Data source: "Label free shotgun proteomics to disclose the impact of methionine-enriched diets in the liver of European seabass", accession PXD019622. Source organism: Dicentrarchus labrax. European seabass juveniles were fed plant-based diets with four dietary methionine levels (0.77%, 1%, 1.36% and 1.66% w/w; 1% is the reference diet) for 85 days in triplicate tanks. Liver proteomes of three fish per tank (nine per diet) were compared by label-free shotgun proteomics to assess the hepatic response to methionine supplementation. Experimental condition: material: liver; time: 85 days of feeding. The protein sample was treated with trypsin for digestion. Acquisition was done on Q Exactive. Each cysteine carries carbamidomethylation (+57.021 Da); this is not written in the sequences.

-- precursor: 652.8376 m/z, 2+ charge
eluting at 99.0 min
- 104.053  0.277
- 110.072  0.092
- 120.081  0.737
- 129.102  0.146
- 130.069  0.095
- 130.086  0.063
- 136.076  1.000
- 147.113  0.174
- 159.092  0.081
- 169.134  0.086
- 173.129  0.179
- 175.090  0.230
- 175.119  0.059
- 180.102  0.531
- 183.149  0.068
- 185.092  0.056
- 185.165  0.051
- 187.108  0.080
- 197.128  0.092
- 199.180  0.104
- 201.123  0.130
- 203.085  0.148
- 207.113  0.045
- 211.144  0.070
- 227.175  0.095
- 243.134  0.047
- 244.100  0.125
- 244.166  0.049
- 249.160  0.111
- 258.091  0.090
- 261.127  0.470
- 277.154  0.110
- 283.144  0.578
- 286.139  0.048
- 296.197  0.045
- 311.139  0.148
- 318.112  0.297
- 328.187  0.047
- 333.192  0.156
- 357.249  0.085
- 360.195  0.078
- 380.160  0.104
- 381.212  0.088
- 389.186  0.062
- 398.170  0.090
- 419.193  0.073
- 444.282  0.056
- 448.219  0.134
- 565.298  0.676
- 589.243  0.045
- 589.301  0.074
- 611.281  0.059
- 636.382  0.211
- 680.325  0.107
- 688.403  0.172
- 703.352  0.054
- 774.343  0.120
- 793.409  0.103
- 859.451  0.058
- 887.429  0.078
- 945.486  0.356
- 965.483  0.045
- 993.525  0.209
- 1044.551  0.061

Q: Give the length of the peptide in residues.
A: Number of residues: 11.

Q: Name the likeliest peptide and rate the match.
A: LM(+15.99)VPCPFSPLK - very high

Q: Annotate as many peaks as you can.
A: 147.11 -> y1; 357.25 -> y3; 444.28 -> y4; 688.40 -> y6; 945.49 -> y8; 1044.55 -> y9; 261.13 -> b2; 360.20 -> b3; 129.10 -> y1-H2O; 130.09 -> y1-NH3; 197.13 -> b2-CH4SO; 296.20 -> b3-CH4SO; 589.24 -> int(PCPFS); 104.05 -> imm. M; 120.08 -> imm. F

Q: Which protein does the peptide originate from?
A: Nipsnap homolog 3A (NIPSNAP3B, A0A8P4KEW4), residues 244 to 254.

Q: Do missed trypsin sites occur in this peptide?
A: No site was missed.